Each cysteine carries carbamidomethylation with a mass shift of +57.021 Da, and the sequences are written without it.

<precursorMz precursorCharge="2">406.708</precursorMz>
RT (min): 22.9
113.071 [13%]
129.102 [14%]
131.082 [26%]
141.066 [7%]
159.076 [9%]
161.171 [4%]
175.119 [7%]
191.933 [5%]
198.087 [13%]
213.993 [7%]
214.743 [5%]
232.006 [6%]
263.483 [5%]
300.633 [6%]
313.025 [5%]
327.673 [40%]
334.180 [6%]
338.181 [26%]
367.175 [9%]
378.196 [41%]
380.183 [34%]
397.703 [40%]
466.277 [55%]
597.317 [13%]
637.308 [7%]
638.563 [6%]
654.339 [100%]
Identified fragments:
  131.082 a2
  141.066 b2-H2O
  159.076 b2
  175.119 y1
  198.087 b3-H2O
  327.673 y5++
  338.181 y2
  378.196 y6++
  397.703 p-H2O++
  466.277 y3
  597.317 y4
  637.308 y5-NH3
  654.339 y5
Possible identities:
1. GTGMKYR (99%)
Chemical formula: C34H57N11O10S | Protein match: Voltage-gated potassium channel subunit beta-3 (KCNAB3, O43448) | Taxon: Homo sapiens

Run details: Taxonomy: Homo sapiens. Proteolysis was carried out with trypsin. Spectra were acquired by HCD fragmentation.